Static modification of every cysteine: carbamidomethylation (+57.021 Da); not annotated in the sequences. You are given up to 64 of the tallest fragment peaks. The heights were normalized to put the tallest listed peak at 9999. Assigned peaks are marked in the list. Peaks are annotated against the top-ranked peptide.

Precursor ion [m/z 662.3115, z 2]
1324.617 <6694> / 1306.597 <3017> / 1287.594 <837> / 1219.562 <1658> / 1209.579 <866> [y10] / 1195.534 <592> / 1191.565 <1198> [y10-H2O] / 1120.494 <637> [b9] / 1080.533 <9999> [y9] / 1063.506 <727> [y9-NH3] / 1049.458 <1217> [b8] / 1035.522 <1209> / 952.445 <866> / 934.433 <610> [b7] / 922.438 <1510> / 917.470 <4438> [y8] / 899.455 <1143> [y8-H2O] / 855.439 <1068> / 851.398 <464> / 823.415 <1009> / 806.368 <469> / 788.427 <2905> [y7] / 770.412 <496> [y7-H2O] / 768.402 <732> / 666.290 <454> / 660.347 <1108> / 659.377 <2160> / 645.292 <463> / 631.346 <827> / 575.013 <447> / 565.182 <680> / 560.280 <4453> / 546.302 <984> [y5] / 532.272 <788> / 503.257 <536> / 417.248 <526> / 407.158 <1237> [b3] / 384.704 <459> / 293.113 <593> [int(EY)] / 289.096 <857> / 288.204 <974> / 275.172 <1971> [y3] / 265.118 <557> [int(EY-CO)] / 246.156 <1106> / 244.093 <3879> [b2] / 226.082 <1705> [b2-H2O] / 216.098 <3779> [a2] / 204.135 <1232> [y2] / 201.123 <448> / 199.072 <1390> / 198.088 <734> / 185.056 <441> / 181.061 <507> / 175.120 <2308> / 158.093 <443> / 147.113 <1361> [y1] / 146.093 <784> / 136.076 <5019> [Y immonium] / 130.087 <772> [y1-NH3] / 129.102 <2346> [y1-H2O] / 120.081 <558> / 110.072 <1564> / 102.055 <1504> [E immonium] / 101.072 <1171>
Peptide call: NEYEELRDAGK
Match confidence: 99%
Other candidates: nothing close
Calculated monoisotopic mass: 1322.6103 Da; Backbone bonds with an ion: 9 of 10; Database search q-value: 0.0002; Measured neutral mass: 1322.608 Da; Order not shown by the fragments: E5-L6

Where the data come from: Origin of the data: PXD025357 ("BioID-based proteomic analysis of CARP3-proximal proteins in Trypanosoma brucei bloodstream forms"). Organism of origin: Trypanosoma brucei. Conditions of this sample: material: cells; time: bloodstream form. Digestion: trypsin. Spectra from Q Exactive. Fragment peaks have been charge-reduced to 1+ wherever their charge could be determined.